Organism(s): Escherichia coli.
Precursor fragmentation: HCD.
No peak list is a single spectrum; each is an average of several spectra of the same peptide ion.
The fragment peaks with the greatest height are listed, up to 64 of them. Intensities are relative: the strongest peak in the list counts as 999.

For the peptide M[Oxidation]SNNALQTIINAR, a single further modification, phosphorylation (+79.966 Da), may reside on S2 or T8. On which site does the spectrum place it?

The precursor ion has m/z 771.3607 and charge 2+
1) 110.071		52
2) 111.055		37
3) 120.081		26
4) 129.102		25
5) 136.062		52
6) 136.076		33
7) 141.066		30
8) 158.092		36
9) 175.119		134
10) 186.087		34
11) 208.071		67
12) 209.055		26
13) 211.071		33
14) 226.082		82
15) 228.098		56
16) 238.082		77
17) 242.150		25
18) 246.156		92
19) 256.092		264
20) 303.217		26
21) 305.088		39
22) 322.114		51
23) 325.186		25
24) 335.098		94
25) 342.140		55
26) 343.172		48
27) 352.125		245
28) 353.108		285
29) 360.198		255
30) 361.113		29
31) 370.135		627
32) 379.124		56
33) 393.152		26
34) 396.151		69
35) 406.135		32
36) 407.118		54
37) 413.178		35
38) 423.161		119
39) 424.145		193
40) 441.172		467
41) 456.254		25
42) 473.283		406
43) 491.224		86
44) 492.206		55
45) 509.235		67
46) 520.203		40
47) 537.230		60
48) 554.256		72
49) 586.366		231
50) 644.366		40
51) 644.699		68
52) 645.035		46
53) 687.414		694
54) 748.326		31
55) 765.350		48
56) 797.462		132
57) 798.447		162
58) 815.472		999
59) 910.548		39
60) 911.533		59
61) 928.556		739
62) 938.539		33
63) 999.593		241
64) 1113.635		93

So it is S2: M[Oxidation]S[Phospho]NNALQTIINAR. Take y6 at 687.414, y7 at 815.472 and y8 at 928.556: this evidence fits S2 and not T8.

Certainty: very strong, 99%
Fragment assignments:
815.472,y7
928.556,y8
687.414,y6
473.283,y4
360.198,y3
999.593,y9
586.366,y5
798.447,y7-NH3
175.119,y1
797.462,y7-H2O
1113.635,y10
246.156,y2
911.533,y8-NH3
343.172,y3-NH3
910.548,y8-H2O
158.092,y1-NH3
186.087,int(NA)
456.254,y4-NH3
242.150,int(LQ)